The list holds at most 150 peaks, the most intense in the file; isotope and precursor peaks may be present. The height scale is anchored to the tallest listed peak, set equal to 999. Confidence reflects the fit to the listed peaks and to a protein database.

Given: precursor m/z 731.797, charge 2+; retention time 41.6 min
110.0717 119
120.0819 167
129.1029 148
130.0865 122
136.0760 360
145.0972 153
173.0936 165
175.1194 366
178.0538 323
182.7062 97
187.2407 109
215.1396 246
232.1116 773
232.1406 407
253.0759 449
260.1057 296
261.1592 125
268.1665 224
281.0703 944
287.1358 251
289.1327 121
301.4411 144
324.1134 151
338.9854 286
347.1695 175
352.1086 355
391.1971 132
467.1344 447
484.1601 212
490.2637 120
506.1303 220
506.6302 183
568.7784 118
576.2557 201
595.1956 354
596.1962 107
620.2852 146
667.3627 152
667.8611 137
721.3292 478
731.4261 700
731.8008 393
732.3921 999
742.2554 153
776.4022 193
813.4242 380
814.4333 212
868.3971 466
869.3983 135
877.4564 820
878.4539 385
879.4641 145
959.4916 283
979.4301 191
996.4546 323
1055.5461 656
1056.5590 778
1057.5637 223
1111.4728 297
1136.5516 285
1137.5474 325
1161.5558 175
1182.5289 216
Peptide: C[+39.9949]HADQFTC[+57.0215]LDGR
P(correct): 0.75
Other possibilities: something else (prob. 0.25)
Interpreted peaks: 175.1194 (y1) | 232.1406 (y2) | 347.1695 (y3) | 620.2852 (y5) | 721.3292 (y6) | 868.3971 (y7) | 996.4546 (y8) | 1111.4728 (y9) | 1182.5289 (y10) | 281.0703 (b2) | 352.1086 (b3) | 467.1344 (b4) | 595.1956 (b5) | 742.2554 (b6) | 979.4301 (y8-NH3) | 253.0759 (a2) | 324.1134 (a3) | 731.8008 (p²⁺) | 110.0717 (imm. H) | 120.0819 (imm. F) | 596.1962 (b5+i) | 869.3983 (y7+i)

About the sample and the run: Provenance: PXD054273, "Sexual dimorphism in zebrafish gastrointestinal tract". Source species: Danio rerio. The sample: material: gastrointestinal tract. Proteins were cut into peptides with trypsin. These are HCD spectra acquired on Q Exactive HF.